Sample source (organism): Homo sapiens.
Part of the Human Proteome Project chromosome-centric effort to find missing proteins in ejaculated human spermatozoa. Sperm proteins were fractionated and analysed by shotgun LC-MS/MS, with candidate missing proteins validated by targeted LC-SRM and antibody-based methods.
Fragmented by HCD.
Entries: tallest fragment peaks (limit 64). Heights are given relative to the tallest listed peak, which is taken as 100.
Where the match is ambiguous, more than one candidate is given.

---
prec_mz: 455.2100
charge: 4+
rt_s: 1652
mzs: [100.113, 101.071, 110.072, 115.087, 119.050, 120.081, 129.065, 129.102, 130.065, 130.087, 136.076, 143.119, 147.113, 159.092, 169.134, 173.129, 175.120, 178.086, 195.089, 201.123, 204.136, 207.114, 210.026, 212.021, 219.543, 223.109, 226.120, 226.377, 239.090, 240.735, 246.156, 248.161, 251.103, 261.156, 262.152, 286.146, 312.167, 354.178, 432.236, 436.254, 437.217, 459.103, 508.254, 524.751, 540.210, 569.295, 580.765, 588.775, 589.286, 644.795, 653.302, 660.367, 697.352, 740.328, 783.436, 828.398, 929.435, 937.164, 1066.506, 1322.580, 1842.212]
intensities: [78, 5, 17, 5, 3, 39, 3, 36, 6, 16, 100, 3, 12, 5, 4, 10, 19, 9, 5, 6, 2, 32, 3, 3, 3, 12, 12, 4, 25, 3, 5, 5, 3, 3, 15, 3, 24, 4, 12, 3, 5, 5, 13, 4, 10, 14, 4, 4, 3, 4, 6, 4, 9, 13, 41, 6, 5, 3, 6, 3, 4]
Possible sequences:
- YSFPQ[Deamidated]QHTMQHWAR | 0.55
- YSFPQQ[Deamidated]HTMQHWAR | 0.45
From protein: Voltage-dependent calcium channel subunit alpha-2/delta-2 (CACNA2D2, Q9NY47)
Explained peaks (first sequence):
imm(Q): 101.071
imm(H): 110.072
imm(F): 120.081
imm(Y): 136.076
imm(W): 159.092
y(1): 175.120
a(2): 223.109
y(2): 246.156
b(2): 251.103
y(3): 432.236
y(8)-H2O^2: 524.751
y(4): 569.295
y(9)-H2O^2: 588.775
y(10)-H2O^2: 653.302
y(5): 697.352
y(6): 828.398
y(7): 929.435
y(8): 1066.506